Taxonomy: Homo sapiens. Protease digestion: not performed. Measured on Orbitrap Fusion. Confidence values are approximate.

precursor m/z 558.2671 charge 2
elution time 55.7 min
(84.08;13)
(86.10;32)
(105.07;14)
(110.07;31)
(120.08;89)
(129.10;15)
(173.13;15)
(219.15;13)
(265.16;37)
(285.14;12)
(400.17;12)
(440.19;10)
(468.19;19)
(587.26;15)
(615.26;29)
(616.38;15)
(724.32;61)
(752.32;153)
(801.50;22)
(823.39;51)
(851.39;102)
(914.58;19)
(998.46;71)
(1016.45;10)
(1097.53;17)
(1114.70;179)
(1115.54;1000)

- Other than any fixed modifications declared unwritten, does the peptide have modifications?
  No.

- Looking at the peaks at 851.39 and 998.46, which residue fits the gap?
  It works out to 147.07, which fits phenylalanine (F) (residue mass 147.07).

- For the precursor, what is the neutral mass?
  1114.520 Da, where the mass equals 2 times (m/z − 1.00728).

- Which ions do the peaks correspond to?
  110.07 Imm-H | 120.08 Imm-F | 265.16 y2 | 400.17 internal-DHF | 440.19 a4 | 468.19 b4 | 587.26 a5 | 615.26 b5 | 724.32 a6 | 752.32 b6 | 823.39 a7 | 851.39 b7 | 998.46 b8 | 1115.54 prec

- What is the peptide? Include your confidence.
  SQDHFHVFV, 0.99